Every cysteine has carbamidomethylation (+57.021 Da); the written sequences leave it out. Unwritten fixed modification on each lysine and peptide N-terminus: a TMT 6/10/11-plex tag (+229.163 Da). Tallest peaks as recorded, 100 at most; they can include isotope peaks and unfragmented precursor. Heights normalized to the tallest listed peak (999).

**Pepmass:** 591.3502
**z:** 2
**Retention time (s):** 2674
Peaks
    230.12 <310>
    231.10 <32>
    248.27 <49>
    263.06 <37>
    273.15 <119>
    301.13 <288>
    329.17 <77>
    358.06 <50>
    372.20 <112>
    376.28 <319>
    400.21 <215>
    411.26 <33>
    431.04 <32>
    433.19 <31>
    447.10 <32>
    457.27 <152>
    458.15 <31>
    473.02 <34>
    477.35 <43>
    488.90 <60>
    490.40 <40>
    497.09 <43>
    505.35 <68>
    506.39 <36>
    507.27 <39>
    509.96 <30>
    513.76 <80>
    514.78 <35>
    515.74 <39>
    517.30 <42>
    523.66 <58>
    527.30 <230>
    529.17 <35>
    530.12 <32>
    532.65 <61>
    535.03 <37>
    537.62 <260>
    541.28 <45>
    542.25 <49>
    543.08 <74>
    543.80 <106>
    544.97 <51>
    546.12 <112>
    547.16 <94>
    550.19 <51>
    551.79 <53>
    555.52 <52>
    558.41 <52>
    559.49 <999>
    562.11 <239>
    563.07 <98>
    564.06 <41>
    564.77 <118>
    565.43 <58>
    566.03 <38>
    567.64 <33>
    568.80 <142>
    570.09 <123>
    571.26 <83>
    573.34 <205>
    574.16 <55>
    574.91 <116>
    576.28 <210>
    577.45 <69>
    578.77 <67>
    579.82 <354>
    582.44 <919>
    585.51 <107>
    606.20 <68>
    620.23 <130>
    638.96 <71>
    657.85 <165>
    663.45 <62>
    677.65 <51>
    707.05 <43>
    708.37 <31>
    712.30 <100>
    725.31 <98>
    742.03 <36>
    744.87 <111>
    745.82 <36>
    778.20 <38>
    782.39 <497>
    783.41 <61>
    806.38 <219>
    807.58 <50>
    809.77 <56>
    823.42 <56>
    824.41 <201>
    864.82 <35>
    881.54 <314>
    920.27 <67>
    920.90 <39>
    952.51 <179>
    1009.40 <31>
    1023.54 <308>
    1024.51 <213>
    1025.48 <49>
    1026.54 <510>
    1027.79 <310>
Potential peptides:
#1 AVGYGEK	99%
Modified residues: only the fixed ones; Molecular formula: C48[13C]8H90N10[15N]2O15; Intensity explained: 29%; Bond coverage: 6 of 6; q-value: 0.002; Protein: Pro-cathepsin H (CTSH, P09668)
Peaks accounted for:
- y1, 376.28
- y2, 505.35
- y4, 725.31
- y5, 782.39
- y6, 881.54
- b1, 301.13
- b2, 400.21
- b3, 457.27
- b4, 620.23
- b6, 806.38
- y4-17, 708.37
- a1, 273.15
- a2, 372.20
- prec-18^2+, 582.44
- b3 M+1, 458.15
- y5 M+1, 783.41

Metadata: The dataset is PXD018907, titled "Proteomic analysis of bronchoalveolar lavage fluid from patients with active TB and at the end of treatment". The sample analysed here came from Homo sapiens. Sample conditions: material: bronchoalveolar lavage fluid supernatant; mixed groups: active TB pretreatment and end of treatment in one TMT set; extract: albumin and IgG depleted, C18 StageTip fractionated peptides; fraction: fraction 4. Digestion: trypsin. MS instrument: Orbitrap Fusion Lumos | fragmentation: CID. Expect fragment mass errors of up to 0.5 m/z.